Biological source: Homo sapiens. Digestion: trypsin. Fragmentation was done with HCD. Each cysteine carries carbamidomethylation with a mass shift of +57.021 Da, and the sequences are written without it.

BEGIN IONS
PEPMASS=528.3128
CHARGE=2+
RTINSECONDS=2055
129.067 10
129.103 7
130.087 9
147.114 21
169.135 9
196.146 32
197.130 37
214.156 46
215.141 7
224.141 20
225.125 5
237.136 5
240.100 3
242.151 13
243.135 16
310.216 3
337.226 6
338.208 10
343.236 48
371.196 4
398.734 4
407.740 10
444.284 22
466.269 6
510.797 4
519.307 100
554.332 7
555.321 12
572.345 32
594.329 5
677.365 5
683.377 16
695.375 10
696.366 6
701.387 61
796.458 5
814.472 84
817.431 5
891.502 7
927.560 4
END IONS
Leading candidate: QILEQTPVK (very high, 99%)
PTMs: none
Elemental formula: C47H82N12O15
Theoretical neutral mass: 1054.6023 Da
Error: +8.3 ppm
Intensity explained: 91%
Source protein: Transient receptor potential cation channel subfamily V member 5 (TRPV5, Q9NQA5)
Location: 306-314
Taxon: Homo sapiens
Precursor neutral mass: 1054.611 Da
Stretches of unproven order: P7-V8
Interpreted peaks: y1-H2O 129.103, y1-NH3 130.087, y1 147.114, internal PV-CO 169.135, internal PV 197.130, a2 214.156, internal LE-CO 215.141, b2-H2O 224.141, b2-NH3 225.125, b2 242.151, internal LE 243.135, b3-H2O 337.226, b3-NH3 338.208, y3 343.236, internal LEQ 371.196, y7-H2O++ 398.734, y7++ 407.740, y4 444.284, b4-H2O 466.269, precursor-H2O++ 519.307, y5-H2O 554.332, y5-NH3 555.321, y5 572.345, b5-H2O 594.329, y6-H2O 683.377, b6-H2O 695.375, b6-NH3 696.366, y6 701.387, y7-H2O 796.458, y7 814.472, b8-H2O 891.502, y8 927.560